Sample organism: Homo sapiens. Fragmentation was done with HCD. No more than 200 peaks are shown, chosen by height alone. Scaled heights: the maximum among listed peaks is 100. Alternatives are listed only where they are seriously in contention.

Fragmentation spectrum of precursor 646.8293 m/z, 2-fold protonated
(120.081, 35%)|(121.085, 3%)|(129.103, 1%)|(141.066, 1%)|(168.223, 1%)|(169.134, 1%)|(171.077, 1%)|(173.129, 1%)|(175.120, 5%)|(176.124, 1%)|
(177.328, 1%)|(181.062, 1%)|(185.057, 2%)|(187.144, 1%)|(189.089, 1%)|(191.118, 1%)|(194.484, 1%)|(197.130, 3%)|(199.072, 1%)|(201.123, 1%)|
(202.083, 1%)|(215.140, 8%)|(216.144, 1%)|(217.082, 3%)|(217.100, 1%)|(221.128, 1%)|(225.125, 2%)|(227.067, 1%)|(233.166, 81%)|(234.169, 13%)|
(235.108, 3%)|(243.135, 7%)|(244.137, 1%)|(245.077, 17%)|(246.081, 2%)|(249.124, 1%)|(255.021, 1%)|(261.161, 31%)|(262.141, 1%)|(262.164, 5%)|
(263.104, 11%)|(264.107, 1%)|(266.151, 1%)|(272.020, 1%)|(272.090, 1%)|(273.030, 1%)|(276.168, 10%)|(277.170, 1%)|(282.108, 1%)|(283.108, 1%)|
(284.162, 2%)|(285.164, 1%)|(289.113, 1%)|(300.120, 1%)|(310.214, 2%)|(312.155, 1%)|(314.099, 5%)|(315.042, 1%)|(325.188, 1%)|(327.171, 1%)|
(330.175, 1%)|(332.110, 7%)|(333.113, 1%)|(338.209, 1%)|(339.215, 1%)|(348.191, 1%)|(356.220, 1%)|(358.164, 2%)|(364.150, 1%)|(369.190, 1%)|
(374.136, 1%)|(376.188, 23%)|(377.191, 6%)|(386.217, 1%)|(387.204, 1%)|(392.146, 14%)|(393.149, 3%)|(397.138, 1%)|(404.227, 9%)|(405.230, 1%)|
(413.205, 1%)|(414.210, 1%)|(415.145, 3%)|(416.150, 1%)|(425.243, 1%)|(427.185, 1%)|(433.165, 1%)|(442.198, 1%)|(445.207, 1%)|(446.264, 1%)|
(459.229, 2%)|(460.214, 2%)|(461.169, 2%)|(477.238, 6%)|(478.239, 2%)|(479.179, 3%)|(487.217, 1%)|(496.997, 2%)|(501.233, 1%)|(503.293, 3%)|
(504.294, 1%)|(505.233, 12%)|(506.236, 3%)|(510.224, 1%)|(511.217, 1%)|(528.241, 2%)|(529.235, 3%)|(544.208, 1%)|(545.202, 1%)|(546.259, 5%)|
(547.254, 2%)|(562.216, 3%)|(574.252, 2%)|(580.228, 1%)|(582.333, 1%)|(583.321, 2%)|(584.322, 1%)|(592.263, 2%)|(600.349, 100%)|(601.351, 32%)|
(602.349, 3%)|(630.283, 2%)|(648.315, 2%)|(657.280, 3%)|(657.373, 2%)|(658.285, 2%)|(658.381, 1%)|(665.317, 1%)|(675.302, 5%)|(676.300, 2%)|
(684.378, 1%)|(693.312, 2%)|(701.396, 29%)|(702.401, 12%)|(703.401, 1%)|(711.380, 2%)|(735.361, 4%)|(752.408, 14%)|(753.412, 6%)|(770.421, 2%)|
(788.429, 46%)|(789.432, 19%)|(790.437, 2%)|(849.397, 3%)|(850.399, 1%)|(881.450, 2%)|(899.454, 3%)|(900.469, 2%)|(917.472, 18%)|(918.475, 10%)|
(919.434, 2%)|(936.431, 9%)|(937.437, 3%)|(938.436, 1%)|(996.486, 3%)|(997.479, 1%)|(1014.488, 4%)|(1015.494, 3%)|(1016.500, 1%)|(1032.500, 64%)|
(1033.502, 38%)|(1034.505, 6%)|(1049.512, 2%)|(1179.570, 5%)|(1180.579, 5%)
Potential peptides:
- IFDESTPVQTR (almost certain)
PTMs: none
Calculated mass: 1291.6408 Da
Share of listed intensity explained: 83%
Cleavages seen: 10 of 10
Source protein: Jupiter microtubule associated homolog 2 (JPT2, Q9H910)
Taxon: Homo sapiens
Measured neutral mass: 1291.644 Da
Peak labels:
175.12: y1
276.17: y2
404.23: y3
503.29: y4
600.35: y5
701.40: y6
788.43: y7
917.47: y8
1032.50: y9
1179.57: y10
261.16: b2
376.19: b3
505.23: b4
592.26: b5
693.31: b6
386.22: y3-H2O
387.20: y3-NH3
582.33: y5-H2O
583.32: y5-NH3
770.42: y7-H2O
899.45: y8-H2O
1014.49: y9-H2O
487.22: b4-H2O
574.25: b5-H2O
675.30: b6-H2O
233.17: a2
348.19: a3
477.24: a4
665.32: a6
169.13: internal PV-CO
171.08: internal ST-H2O
189.09: internal ST
197.13: internal PV
199.07: internal ES-H2O
217.08: internal ES
227.07: internal DE-H2O
235.11: internal FD-CO
245.08: internal DE
263.10: internal FD
314.10: internal DES-H2O
325.19: internal PVQ
332.11: internal DES
374.14: internal FDE-H2O
392.15: internal FDE
479.18: internal FDES
120.08: imm F
121.09: imm F 13C
176.12: y1 13C
234.17: a2 13C
246.08: internal DE 13C
262.16: b2 13C
264.11: internal FD 13C
277.17: y2 13C
333.11: internal DES 13C
377.19: b3 13C
393.15: internal FDE 13C
405.23: y3 13C
478.24: a4 13C
504.29: y4 13C
506.24: b4 13C
584.32: y5-NH3 13C
601.35: y5 13C
602.35: y5 13C2
676.30: b6-H2O 13C
702.40: y6 13C
703.40: y6 13C2
789.43: y7 13C
790.44: y7 13C2
918.48: y8 13C
1015.49: y9-H2O 13C
1016.50: y9-H2O 13C2
1033.50: y9 13C
1034.51: y9 13C2
1180.58: y10 13C